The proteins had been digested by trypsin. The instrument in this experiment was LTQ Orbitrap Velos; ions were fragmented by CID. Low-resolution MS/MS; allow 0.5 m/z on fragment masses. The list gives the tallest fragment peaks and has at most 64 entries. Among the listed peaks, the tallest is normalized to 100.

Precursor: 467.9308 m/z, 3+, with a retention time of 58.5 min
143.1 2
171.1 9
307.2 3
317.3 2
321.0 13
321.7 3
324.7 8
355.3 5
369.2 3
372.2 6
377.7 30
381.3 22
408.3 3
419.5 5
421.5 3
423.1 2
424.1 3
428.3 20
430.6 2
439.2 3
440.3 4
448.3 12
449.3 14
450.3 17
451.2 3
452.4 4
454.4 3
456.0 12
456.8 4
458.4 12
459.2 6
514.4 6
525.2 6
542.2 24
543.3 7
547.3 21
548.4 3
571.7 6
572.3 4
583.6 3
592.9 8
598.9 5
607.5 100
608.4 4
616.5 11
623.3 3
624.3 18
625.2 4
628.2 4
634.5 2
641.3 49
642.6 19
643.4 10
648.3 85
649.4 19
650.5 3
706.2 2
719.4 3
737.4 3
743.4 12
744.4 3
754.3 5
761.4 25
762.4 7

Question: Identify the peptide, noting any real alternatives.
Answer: VAADANVITVMVAK (very strong, 99%)

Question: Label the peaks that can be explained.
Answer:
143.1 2 a2
171.1 9 b2
307.2 3 none
317.3 2 y3
321.0 13 b7^2
321.7 3 none
324.7 8 none
355.3 5 none
369.2 3 none
372.2 6 none
377.7 30 b8^2
381.3 22 y7^2
408.3 3 none
419.5 5 none
421.5 3 none
423.1 2 none
424.1 3 none
428.3 20 b9^2 or b5
430.6 2 none
439.2 3 none
440.3 4 none
448.3 12 y4
449.3 14 none
450.3 17 none
451.2 3 none
452.4 4 none
454.4 3 none
456.0 12 none
456.8 4 none
458.4 12 none
459.2 6 none
514.4 6 none
525.2 6 b6-NH3
542.2 24 b6
543.3 7 none
547.3 21 y5
548.4 3 y5 isotope
571.7 6 none
572.3 4 none
583.6 3 none
592.9 8 b12^2
598.9 5 none
607.5 100 y12-H2O^2
608.4 4 none
616.5 11 y12^2
623.3 3 b7-H2O
624.3 18 b7-NH3
625.2 4 b7-NH3 isotope
628.2 4 none
634.5 2 none
641.3 49 b7
642.6 19 none
643.4 10 none
648.3 85 y6
649.4 19 y6 isotope
650.5 3 none
706.2 2 none
719.4 3 none
737.4 3 none
743.4 12 y7-H2O
744.4 3 none
754.3 5 b8
761.4 25 y7
762.4 7 y7 isotope